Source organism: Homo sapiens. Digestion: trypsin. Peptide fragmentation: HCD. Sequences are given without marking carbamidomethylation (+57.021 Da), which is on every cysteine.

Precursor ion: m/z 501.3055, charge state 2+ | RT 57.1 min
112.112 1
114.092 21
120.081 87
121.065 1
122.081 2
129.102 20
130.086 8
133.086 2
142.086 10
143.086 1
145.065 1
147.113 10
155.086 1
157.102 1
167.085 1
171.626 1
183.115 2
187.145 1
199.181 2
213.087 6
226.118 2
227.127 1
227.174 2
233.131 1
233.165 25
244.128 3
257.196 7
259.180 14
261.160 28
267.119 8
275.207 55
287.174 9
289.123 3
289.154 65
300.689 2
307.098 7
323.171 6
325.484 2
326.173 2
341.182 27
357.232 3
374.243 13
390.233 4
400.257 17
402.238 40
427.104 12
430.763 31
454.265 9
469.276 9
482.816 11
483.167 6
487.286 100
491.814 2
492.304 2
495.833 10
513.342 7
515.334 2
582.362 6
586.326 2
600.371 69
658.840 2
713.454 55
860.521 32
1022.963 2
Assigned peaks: y1 (147.113) | y2 (275.207) | y3 (390.233) | y4 (487.286) | y5 (600.371) | y5^2 (300.689) | y6 (713.454) | y6^2 (357.232) | y7 (860.521) | y7^2 (430.763) | b1 (142.086) | b2 (289.154) | b3 (402.238) | y1-H2O (129.102) | y1-NH3 (130.086) | y2-H2O (257.196) | y4-H2O (469.276) | y5-H2O (582.362) | a1 (114.092) | a2 (261.160) | a3 (374.243) | parent-H2O^2 (492.304) | internal LL-CO (199.181) | internal PD (213.087) | internal LL (227.174) | internal DK (244.128) | internal LPD (326.173) | internal PDK (341.182) | internal LPDK (454.265) | immonium F (120.081)
ID: (ac)-VFLLPDKK
Estimated probability: 99%
Bonds covered: 7 of 7; Residues whose order the peaks leave open: none